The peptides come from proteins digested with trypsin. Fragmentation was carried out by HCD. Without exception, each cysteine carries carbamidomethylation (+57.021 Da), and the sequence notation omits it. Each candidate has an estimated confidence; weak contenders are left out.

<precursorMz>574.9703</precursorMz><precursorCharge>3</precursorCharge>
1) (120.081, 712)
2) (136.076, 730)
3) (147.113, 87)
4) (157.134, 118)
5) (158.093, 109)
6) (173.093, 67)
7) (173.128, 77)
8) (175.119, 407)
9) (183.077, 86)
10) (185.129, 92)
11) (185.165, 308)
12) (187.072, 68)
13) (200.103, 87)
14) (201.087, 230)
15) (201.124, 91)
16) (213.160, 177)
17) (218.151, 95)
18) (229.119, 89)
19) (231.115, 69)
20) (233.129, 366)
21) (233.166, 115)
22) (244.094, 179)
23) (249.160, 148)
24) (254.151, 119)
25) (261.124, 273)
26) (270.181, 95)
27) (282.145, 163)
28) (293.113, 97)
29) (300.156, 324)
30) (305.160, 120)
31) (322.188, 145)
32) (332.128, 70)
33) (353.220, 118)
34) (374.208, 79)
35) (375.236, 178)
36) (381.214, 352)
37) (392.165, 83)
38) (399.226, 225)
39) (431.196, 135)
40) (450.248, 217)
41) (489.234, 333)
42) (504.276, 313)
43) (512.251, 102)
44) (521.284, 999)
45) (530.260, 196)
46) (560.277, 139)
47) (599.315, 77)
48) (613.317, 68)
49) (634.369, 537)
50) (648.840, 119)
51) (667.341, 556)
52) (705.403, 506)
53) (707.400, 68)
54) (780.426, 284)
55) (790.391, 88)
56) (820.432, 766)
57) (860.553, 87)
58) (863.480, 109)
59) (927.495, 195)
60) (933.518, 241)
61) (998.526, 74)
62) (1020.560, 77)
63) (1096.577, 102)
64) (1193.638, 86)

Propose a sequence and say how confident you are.
EAVVMPYLDALAQFR
P(correct): 99%

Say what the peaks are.
mz,ion
120.08,immonium F
136.08,immonium Y
157.13,int(AL-CO)
158.09,y1-NH3
173.09,a2
175.12,y1
183.08,b2-H2O
185.13,int(AL)
187.07,int(DA)
200.10,int(AQ)
201.09,b2
201.12,int(LD-CO)
229.12,int(LD)
231.12,int(VM)
233.13,int(PY-CO)
261.12,int(PY)
270.18,int(AVV)
282.15,b3-H2O
300.16,b3
305.16,y2-NH3
322.19,y2
374.21,int(PYL)
381.21,b4-H2O
392.17,int(MPY)
399.23,b4
450.25,y3
489.23,int(PYLD)
512.25,b5-H2O
521.28,y4
530.26,b5
560.28,int(PYLDA)
634.37,y5
705.40,y6
790.39,b7
820.43,y7
933.52,y8
1096.58,y9
1193.64,y10

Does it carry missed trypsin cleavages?
Count: 0.

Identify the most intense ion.
The peak at m/z 521.284 belongs to y4, i.e. the last 4 residues (AQFR), charge 1+.